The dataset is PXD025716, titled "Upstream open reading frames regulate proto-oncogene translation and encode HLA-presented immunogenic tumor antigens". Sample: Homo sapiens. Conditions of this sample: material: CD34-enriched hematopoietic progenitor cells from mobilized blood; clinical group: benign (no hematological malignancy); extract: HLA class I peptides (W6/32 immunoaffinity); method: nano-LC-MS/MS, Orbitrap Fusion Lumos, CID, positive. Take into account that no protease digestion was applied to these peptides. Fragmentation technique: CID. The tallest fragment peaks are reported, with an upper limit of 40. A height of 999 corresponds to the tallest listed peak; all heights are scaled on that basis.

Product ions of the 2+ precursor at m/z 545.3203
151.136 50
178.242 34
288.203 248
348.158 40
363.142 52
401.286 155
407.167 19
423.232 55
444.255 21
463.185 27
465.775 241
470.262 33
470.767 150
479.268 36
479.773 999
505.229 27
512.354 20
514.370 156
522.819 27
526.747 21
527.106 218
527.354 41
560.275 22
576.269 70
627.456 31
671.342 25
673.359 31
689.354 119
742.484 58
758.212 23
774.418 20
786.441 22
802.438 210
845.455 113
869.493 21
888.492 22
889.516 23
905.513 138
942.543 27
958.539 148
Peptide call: VM(+15.99)ESILLRL
Confidence: strong, 95%
Modified residues: oxidation on M2
Molecular formula: C48H88N12O14S
Cleavages seen: 5 of 8
Protein match: Ankyrin repeat domain-containing protein 62 (ANKRD62, A6NC57)
Precursor neutral mass: 1088.626 Da
Order taken from the database: V1-S4
Ions assigned:
151.136 50 n/a
178.242 34 n/a
288.203 248 y2
348.158 40 a3
363.142 52 n/a
401.286 155 y3
407.167 19 n/a
423.232 55 n/a
444.255 21 n/a
463.185 27 b4
465.775 241 n/a
470.262 33 n/a
470.767 150 b8-H2O^2
479.268 36 n/a
479.773 999 b8^2
505.229 27 n/a
512.354 20 n/a
514.370 156 y4
522.819 27 n/a
526.747 21 n/a
527.106 218 n/a
527.354 41 n/a
560.275 22 n/a
576.269 70 b5
627.456 31 y5
671.342 25 b6-H2O
673.359 31 n/a
689.354 119 b6
742.484 58 n/a
758.212 23 n/a
774.418 20 n/a
786.441 22 n/a
802.438 210 b7
845.455 113 n/a
869.493 21 n/a
888.492 22 n/a
889.516 23 n/a
905.513 138 n/a
942.543 27 n/a
958.539 148 b8